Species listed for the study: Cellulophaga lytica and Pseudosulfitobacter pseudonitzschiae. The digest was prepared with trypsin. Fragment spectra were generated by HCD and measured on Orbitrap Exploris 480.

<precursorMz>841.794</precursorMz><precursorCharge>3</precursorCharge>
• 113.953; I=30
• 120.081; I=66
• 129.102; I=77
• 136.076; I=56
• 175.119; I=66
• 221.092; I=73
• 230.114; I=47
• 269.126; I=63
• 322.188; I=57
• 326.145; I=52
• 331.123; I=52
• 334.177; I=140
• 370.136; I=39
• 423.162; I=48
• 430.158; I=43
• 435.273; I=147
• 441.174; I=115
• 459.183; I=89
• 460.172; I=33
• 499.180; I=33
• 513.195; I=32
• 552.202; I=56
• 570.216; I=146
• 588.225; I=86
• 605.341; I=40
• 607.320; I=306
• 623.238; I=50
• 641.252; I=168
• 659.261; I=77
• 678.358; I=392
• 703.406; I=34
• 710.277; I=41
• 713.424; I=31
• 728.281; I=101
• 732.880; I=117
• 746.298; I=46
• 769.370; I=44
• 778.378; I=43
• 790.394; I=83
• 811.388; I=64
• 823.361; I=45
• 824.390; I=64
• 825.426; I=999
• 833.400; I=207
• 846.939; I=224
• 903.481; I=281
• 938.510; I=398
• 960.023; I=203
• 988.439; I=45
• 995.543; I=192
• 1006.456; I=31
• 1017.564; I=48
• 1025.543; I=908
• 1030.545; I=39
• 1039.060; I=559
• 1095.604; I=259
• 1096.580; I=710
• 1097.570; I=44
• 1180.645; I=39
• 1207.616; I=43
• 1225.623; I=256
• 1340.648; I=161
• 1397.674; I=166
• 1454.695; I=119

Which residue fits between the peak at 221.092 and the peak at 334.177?
Measured gap 113.085 versus residue mass 113.084: a match to leucine or isoleucine (L/I).

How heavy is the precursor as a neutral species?
2522.360 Da, obtained as 3 × (m/z − 1.00728).

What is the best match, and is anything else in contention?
{"YGIISALIIDNTGAFRDKEALSR": 0.99}

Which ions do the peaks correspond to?
Imm-F (120.081); Imm-Y (136.076); y1 (175.119); b2 (221.092); internal DNT (331.123); b3 (334.177); b6 (605.341); y6 (703.406); y13 2+ (732.880); y14 2+ (790.394); y15 2+ (846.939); y16 2+ (903.481); y17 2+ (960.023); y18 2+ (995.543); b19-H2O 2+ (1030.545); y19 2+ (1039.060); y20 2+ (1095.604); y22 2+ (1180.645)
Another precursor seems to contribute: AGTGGDEASIFAGDLFR [z=2] - b3 (230.114); y2 (322.188); y3 (435.273); b6 (459.183); b7 (588.225); y5 (607.320); b8 (659.261); y6 (678.358); b9 (746.298); y7 (825.426); y8 (938.510); b11 (1006.456); y9 (1025.543); y10 (1096.580); y11 (1225.623); y12 (1340.648); y13 (1397.674); y14 (1454.695)